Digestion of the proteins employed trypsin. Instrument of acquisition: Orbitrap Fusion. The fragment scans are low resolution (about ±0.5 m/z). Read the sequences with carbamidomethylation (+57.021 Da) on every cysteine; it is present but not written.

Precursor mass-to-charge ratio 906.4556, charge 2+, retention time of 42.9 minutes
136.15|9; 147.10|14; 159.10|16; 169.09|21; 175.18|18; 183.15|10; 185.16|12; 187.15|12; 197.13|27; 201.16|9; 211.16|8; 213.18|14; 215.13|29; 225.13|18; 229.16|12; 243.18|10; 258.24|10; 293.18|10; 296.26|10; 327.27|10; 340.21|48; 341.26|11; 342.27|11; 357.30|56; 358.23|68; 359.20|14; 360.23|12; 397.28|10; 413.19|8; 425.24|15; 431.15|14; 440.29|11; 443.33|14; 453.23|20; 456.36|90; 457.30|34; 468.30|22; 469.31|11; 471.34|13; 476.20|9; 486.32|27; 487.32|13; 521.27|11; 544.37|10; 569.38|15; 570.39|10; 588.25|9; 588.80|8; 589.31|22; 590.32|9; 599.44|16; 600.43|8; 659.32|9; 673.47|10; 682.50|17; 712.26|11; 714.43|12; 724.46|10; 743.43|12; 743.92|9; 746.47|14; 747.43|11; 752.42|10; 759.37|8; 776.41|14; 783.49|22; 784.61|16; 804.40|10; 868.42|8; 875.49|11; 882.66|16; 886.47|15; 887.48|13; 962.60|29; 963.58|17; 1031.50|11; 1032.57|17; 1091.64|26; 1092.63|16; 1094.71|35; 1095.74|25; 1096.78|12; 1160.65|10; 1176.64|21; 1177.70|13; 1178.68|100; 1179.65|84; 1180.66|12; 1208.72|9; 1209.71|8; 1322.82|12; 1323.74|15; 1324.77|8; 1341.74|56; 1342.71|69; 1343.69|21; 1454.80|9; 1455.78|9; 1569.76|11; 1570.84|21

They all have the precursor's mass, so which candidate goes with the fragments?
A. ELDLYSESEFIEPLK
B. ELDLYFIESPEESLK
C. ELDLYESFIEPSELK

(A)
b and y ions matched to peaks: 17 for A, 11 for B and 11 for C.

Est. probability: 99%
Fragment ions:
Imm-Y	136.15
y1	147.10
a2	215.13
b2-H2O	225.13
b2	243.18
b3-H2O	340.21
y3	357.30
b3	358.23
b3+i	359.20
a4	443.33
b4-H2O	453.23
y4-H2O	468.30
b4	471.34
y4	486.32
y5	599.44
y5+i	600.43
y6	746.47
y7	875.49
y8	962.60
y8+i	963.58
y9	1091.64
y9+i	1092.63
y10-H2O	1160.65
y10	1178.68
y10+i	1179.65
y11-H2O	1323.74
y11-H2O+i	1324.77
y11	1341.74
y12	1454.80
b12	1455.78
y13	1569.76